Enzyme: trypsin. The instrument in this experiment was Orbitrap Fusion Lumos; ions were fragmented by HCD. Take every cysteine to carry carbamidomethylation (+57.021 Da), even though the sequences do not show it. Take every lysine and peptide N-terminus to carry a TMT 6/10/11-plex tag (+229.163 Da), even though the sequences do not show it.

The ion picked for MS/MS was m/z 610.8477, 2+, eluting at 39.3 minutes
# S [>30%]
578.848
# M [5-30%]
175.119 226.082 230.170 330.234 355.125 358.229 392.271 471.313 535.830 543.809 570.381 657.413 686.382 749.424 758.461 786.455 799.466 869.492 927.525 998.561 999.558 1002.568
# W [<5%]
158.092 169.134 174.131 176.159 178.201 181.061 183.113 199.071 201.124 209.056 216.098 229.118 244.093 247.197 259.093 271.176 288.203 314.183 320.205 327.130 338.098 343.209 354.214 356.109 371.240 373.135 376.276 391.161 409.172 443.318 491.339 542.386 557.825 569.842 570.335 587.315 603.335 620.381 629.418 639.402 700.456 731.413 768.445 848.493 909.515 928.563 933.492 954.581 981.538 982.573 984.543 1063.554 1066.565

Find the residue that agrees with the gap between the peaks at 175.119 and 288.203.
With a residue mass of 113.084, leucine or isoleucine (L/I) matches the gap of 113.084.

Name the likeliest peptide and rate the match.
1. QIVSEM(+15.99)LR - 0.99

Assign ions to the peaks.
y1-NH3 at 158.092; y1 at 175.119; tag ion at 230.170; y2-NH3 at 271.176; y2 at 288.203; a1 at 330.234; b1 at 358.229; y3-CH4SO at 371.240; a2 at 443.318; b2 at 471.313; a3 at 542.386; b3 at 570.381; p-CH4SO 2+ at 578.848; y5-CH4SO at 587.315; a4 at 629.418; b4-H2O at 639.402; b4 at 657.413; y6-CH4SO at 686.382; a5 at 758.461; b5-H2O at 768.445; b5 at 786.455; y7-CH4SO at 799.466; b6-CH4SO at 869.492; b6 at 933.492; b7-CH4SO at 982.573